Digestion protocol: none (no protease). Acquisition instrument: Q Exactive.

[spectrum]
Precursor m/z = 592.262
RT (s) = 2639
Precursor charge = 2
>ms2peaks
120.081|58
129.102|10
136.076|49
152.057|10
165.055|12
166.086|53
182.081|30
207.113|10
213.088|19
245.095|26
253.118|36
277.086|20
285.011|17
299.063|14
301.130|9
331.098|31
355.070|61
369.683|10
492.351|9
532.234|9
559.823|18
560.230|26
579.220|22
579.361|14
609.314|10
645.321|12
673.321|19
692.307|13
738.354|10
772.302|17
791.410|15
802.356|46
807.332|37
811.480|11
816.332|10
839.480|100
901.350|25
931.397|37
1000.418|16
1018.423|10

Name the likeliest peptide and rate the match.
M(+15.99)FQHIEESF
Chance of being right: 99%

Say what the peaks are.
120.08 -> imm. F | 166.09 -> y1 | 253.12 -> y2 | 532.23 -> a4 | 560.23 -> b4 | 609.31 -> b5-CH4SO | 738.35 -> b6-CH4SO | 802.36 -> b6 | 931.40 -> b7 | 1000.42 -> b8-H2O | 1018.42 -> b8

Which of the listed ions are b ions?
b4, b6, b7 and b8.

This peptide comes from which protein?
SWI/SNF-related matrix-associated actin-dependent regulator of chromatin subfamily A member 2 (SMARCA2, P51531), residues 1021 to 1029 (shared; other genes: 1).

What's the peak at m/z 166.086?
m/z 166.086 is labelled y1, which refers to the last residue (F), charge 1+.